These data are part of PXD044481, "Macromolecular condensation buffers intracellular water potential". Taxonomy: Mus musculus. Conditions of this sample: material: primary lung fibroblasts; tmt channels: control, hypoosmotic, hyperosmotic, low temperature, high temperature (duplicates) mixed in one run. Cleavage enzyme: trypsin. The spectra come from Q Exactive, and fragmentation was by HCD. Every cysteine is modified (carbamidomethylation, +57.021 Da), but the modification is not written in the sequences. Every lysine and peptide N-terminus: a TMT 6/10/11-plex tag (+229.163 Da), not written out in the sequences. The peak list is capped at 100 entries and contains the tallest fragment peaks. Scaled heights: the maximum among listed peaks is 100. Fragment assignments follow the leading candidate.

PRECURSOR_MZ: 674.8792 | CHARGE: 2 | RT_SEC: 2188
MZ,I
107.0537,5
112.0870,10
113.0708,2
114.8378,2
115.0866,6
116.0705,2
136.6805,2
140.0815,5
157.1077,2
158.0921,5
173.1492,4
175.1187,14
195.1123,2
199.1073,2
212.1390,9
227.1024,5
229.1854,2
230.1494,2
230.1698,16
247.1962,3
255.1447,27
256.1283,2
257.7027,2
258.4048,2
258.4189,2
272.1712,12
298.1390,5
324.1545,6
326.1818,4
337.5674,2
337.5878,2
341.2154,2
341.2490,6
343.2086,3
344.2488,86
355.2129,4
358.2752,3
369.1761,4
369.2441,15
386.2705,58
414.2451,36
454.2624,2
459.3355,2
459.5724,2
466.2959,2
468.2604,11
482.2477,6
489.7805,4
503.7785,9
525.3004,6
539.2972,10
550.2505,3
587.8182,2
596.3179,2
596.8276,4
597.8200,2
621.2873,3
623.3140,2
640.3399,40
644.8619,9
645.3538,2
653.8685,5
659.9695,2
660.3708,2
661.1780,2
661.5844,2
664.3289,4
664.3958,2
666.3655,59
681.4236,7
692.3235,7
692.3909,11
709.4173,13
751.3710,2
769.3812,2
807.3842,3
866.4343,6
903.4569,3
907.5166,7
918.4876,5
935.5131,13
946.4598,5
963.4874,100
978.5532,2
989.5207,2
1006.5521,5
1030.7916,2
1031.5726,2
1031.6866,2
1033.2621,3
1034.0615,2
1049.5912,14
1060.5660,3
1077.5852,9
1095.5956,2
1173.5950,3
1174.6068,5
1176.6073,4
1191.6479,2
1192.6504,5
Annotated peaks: 112.0870 (immonium R-NH3), 157.1077 (y1-H2O), 158.0921 (y1-NH3), 175.1187 (y1), 195.1123 (PP internal), 199.1073 (PE-CO internal), 227.1024 (PE internal), 230.1698 (cleaved tag), 255.1447 (y2-NH3), 272.1712 (y2), 298.1390 (PEA internal), 324.1545 (PPE internal), 326.1818 (y3-NH3), 343.2086 (y3), 358.2752 (a1), 369.1761 (PEAA internal), 386.2705 (b1), 414.2451 (y4), 466.2959 (b2-NH3), 468.2604 (b6^2), 482.2477 (y9^2), 503.7785 (b7^2), 539.2972 (b8^2), 550.2505 (PPEPE internal), 587.8182 (b9^2), 621.2873 (PPEPEA internal), 623.3140 (y6-NH3), 640.3399 (y6), 666.3655 (parent-NH3^2), 681.4236 (a4), 692.3909 (b4-NH3), 709.4173 (b4), 751.3710 (y7-H2O), 769.3812 (y7), 866.4343 (y8), 907.5166 (a6), 918.4876 (b6-NH3), 935.5131 (b6), 946.4598 (y9-NH3), 963.4874 (y9), 978.5532 (a7), 989.5207 (b7-NH3), 1006.5521 (b7), 1049.5912 (a8), 1060.5660 (b8-NH3), 1077.5852 (b8)
Call: RPPEPEAAPR
Assignment confidence: secure
Could also be: nothing close
Modified residues: only the fixed ones
Elemental formula: C56[13C]4H98N17[15N]O17
Explained intensity: 68%
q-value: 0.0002
Protein match: Fibulin-2 (Fbln2, P37889)
Order taken from the database: P5-E6